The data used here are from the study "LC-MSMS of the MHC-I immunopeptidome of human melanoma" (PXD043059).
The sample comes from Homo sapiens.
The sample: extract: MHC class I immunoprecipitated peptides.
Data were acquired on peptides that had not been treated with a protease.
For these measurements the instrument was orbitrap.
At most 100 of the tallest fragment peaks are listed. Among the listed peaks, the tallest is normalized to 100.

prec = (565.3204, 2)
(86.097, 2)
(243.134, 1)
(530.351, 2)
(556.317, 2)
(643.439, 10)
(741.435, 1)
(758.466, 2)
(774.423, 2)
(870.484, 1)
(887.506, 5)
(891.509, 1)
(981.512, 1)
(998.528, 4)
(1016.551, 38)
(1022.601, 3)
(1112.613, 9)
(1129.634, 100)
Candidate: IEEDKARRI (very high, 99%)
Molecular formula: C47H84N16O16 | Mass error: +1.0 ppm | Matched intensity: 89% | Bond coverage: 4 of 8 | Precursor neutral mass: 1128.626 Da | Order not shown by the fragments: K5-I9
Annotation: 86.097 L/I immonium, 243.134 b2, 556.317 p-18^2, 643.439 y5, 741.435 y6-17, 758.466 y6, 870.484 y7-17, 887.506 y7, 981.512 b8-17, 1016.551 y8, 1129.634 p